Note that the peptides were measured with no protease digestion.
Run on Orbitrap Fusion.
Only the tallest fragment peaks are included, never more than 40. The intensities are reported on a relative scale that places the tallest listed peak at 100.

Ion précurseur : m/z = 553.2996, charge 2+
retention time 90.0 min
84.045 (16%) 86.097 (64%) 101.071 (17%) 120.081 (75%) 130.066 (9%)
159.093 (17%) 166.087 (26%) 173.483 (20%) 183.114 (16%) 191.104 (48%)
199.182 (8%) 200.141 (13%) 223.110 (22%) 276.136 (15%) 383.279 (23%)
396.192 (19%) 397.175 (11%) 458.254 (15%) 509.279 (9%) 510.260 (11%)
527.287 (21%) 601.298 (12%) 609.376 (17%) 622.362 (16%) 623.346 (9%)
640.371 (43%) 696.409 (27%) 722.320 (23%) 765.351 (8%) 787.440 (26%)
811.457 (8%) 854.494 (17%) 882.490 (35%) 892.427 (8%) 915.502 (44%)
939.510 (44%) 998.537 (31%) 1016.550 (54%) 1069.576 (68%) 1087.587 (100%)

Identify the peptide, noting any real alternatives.
* QVADILFQTA (prob. 0.99)

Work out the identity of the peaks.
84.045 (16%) [immonium Q-NH3] 86.097 (64%) [immonium L/I] 101.071 (17%) [a_1] 120.081 (75%) [immonium F] 130.066 (9%) [?]
159.093 (17%) [?] 166.087 (26%) [?] 173.483 (20%) [?] 183.114 (16%) [?] 191.104 (48%) [y_2]
199.182 (8%) [?] 200.141 (13%) [a_2] 223.110 (22%) [?] 276.136 (15%) [internal FQ] 383.279 (23%) [?]
396.192 (19%) [b_4-H2O] 397.175 (11%) [b_4-NH3] 458.254 (15%) [?] 509.279 (9%) [b_5-H2O] 510.260 (11%) [b_5-NH3]
527.287 (21%) [b_5] 601.298 (12%) [?] 609.376 (17%) [?] 622.362 (16%) [b_6-H2O] 623.346 (9%) [b_6-NH3]
640.371 (43%) [b_6] 696.409 (27%) [?] 722.320 (23%) [?] 765.351 (8%) [?] 787.440 (26%) [b_7]
811.457 (8%) [?] 854.494 (17%) [?] 882.490 (35%) [?] 892.427 (8%) [?] 915.502 (44%) [b_8]
939.510 (44%) [?] 998.537 (31%) [b_9-H2O] 1016.550 (54%) [b_9] 1069.576 (68%) [?] 1087.587 (100%) [?]
Likely interfering peptide: RLLPESWGF, 2+, precursor 552.80. Ions: y_1 166.09, y_2 223.11, b_3 383.28, b_5 609.38, b_6 696.41, y_6 722.32, b_7 882.49, b_8 939.51